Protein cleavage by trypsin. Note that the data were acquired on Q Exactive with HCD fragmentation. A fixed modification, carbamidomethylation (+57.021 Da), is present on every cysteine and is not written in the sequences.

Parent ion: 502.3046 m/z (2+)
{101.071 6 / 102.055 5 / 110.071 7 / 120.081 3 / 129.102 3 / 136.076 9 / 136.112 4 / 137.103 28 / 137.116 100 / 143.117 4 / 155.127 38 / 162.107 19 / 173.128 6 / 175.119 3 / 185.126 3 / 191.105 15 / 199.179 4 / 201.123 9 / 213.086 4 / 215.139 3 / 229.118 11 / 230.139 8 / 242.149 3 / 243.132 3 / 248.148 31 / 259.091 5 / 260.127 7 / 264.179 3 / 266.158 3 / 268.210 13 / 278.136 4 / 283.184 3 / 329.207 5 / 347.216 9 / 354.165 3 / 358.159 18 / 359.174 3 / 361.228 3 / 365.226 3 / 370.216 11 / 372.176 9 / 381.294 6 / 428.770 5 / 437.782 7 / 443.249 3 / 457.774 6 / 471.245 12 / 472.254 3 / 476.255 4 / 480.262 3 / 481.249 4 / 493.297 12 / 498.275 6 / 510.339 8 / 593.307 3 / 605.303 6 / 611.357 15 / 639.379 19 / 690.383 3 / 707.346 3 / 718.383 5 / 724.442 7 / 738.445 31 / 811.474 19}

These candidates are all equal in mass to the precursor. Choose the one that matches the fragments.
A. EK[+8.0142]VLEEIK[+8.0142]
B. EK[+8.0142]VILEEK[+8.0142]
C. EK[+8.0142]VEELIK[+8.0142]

Answer: C
Matches (b and y ions) = 7 for A, 6 for B and 9 for C.

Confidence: 99%
Labelled peaks: 102.06 [a1]; 137.12 [y1-H2O]; 155.13 [y1]; 248.15 [b2-H2O]; 266.16 [b2]; 268.21 [y2]; 347.22 [b3-H2O]; 354.17 [EEL-H2O internal]; 358.16 [VEE internal]; 365.23 [b3]; 372.18 [EEL internal]; 381.29 [y3]; 437.78 [y7(2+)]; 471.25 [VEEL internal]; 476.26 [b4-H2O]; 493.30 [parent-H2O(2+)]; 510.34 [y4]; 605.30 [b5-H2O]; 639.38 [y5]; 718.38 [b6-H2O]; 738.45 [y6]